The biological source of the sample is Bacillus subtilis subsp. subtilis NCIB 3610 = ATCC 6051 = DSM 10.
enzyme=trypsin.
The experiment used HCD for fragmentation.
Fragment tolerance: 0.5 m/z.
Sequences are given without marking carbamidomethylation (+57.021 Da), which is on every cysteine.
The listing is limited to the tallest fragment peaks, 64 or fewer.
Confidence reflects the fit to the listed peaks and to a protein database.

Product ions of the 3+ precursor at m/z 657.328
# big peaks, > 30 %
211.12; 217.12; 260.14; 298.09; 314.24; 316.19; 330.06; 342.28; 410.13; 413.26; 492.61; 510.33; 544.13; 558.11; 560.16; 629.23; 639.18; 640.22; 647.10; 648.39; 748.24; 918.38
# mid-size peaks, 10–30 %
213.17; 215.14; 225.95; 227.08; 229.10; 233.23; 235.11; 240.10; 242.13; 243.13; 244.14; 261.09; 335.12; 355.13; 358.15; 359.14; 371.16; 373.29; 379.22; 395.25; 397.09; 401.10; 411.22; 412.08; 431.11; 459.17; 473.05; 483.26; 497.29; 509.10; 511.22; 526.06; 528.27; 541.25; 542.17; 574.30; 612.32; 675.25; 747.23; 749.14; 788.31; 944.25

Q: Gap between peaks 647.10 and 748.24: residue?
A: The difference is 101.14, which corresponds to threonine (T), residue mass 101.05.

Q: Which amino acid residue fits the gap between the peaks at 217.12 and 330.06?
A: The two peaks differ by 112.94; this matches leucine or isoleucine (L/I), residue mass 113.08.

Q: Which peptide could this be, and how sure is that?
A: SELFPLSDYGLTEEEIK (0.99)

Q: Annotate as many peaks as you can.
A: b2 at 217.12, y6 at 748.24, b3 at 330.06, y8 at 918.38, y5 at 647.10, y2 at 260.14, y6+i at 749.14, y13²⁺ at 747.23, y7²⁺ at 431.11, y9²⁺ at 541.25, y2-H2O at 242.13, b4-H2O at 459.17, b5 at 574.30, y3-H2O at 371.16

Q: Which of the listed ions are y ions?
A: y2, y5, y6, y7, y8, y9 and y13.

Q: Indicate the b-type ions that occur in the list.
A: b2, b3 and b5.